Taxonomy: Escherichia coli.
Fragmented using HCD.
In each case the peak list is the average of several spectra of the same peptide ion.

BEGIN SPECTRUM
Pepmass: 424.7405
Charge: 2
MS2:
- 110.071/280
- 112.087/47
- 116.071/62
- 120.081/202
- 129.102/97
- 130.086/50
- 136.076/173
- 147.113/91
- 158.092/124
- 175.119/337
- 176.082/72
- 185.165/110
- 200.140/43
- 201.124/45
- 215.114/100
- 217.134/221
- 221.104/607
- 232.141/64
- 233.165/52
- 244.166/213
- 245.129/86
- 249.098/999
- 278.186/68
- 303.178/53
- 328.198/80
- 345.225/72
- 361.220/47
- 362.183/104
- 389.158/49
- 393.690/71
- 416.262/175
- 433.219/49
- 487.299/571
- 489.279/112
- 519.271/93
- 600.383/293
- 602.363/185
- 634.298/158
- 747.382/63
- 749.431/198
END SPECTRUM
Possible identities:
- Q(-17.03)HIAALGR (confidence 99%)
Formula: C37H61N13O10 | Calculated mass: 847.4664 Da | Share of listed intensity explained: 60% | Bond coverage: 6 of 7 | Order taken from the database: Q1-H2
Annotation: b2 at 249.098, a2 at 221.104, y5 at 487.299, y1 at 175.119, y6 at 600.383, imm H at 110.071, y4 at 416.262, y1-NH3 at 158.092, b3 at 362.183, y2-NH3 at 215.114, y3-NH3 at 328.198, y3 at 345.225, y2 at 232.141, b4 at 433.219, imm R-NH3 at 112.087